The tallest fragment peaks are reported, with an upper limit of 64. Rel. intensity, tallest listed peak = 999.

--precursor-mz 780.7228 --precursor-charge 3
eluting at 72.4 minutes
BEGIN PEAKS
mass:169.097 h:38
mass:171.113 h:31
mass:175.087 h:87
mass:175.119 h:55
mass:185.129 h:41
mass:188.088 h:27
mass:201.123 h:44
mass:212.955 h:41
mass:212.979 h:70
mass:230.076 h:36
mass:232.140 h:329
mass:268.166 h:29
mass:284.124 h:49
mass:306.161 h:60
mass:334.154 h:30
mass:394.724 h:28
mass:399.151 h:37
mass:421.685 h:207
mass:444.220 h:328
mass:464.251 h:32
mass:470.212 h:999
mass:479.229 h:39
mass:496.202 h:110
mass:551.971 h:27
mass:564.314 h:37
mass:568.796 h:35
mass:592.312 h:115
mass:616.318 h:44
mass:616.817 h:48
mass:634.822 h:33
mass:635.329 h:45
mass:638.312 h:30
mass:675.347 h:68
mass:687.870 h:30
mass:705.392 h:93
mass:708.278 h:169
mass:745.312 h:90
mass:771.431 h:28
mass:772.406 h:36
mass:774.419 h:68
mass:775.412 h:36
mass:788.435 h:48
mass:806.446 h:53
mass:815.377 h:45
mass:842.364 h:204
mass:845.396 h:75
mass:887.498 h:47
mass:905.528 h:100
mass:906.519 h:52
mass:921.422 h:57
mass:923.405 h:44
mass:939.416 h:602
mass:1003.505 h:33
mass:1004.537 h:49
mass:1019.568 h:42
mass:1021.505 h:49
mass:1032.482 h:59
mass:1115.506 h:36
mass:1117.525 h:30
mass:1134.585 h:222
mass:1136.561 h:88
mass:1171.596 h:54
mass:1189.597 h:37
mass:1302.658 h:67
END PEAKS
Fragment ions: 470.212 is y9++ | 939.416 is y9 | 232.140 is y2 | 444.220 is y4 | 1134.585 is b10 | 421.685 is y8++ | 842.364 is y8 | 592.312 is b5 | 496.202 is internal PPGED | 705.392 is b6 | 745.312 is y7 | 175.119 is y1 | 806.446 is b7 | 284.124 is internal DPA | 788.435 is b7-H2O | 887.498 is b8-H2O | 201.123 is internal TV | 479.229 is internal PAYF | 169.097 is internal PA | 564.314 is a5 | 399.151 is internal PGED | 230.076 is internal ND | 171.113 is internal AV | 268.166 is internal PAV
Candidates:
1) IPAYFITVNDPAVPPGEDPDGR (98%)
Calculated monoisotopic mass: 2339.1434 Da
Matched intensity: 65%
Bond coverage: 10 of 21
Protein: Valine--tRNA ligase (VARS1, E1BLV6)
Residues: 732-753
Order not shown by the fragments: I1-F5, V8-D10, P11-V13, G16-D18, P19-D20

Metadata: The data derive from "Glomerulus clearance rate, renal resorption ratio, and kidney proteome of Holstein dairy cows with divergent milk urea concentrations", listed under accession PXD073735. Source organism: Bos taurus. Kidney cortex and medulla powder was lysed, separated by SDS-PAGE, and each lane cut into 10 slices for in-gel trypsin digestion. Peptides were run on EASY-nLC 1200 C18 nanoLC with a Q Exactive HF Orbitrap; slice data merged per animal. Sample details: strain: German Holstein; material: kidney cortex and medulla; medium: total mixed ration, 15% crude protein. Digest: trypsin. Note that the instrument was Q Exactive HF.